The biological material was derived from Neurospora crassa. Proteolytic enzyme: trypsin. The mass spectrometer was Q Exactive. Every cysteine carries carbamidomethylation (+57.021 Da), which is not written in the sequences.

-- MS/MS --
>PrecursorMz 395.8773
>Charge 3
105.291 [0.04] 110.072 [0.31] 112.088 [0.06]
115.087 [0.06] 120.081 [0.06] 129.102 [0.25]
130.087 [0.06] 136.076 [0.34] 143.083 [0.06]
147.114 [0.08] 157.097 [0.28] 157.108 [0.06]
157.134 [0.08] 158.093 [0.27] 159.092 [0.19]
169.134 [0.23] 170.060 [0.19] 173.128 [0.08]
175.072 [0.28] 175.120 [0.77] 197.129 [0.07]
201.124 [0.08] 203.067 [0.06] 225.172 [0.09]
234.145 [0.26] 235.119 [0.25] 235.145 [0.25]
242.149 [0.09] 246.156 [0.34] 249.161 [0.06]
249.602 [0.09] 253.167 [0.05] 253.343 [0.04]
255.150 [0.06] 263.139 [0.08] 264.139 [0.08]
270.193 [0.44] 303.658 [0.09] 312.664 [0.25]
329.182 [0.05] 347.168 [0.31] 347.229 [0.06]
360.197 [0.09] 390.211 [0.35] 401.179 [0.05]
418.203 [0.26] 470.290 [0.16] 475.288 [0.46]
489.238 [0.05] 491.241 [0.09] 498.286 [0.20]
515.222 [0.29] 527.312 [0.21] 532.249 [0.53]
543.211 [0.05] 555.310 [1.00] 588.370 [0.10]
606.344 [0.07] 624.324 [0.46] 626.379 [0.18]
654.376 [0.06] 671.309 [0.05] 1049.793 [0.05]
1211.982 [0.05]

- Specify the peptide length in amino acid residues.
  Number of residues: 11.

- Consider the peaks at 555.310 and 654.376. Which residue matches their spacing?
  Taking the difference yields 99.066, in agreement with valine (V), residue mass 99.068.

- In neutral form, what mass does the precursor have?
  1184.610 Da, i.e. (m/z − 1.00728) × 3.

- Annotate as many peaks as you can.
    175.120 y1 +R
  347.168 y3 +GD
  418.203 y4 +A
  532.249 y5 +N
  270.193 b2 +RL
  498.286 b4 +PM
  555.310 b5 +G
  654.376 b6 +V
  157.108 y1-H2O
  158.093 y1-NH3
  401.179 y4-NH3
  515.222 y5-NH3
  671.309 y7-NH3
  253.167 b2-NH3
  470.290 a4
  527.312 a5
  626.379 a6
  112.088 Imm-R-NH3

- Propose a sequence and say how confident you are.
  - RLPMGVNAGDR (very high)

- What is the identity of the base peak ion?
  The peak at m/z 555.310 is assigned to b5, which represents the first 5 residues (RLPMG), charge 1+.

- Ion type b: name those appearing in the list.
  b2, b4, b5 and b6.

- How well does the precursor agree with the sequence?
  The calculated value is m/z 395.8768, and the resulting error is +1.4 ppm.

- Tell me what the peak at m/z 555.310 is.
  m/z 555.310: b5, the first 5 residues (RLPMG), charge 1+.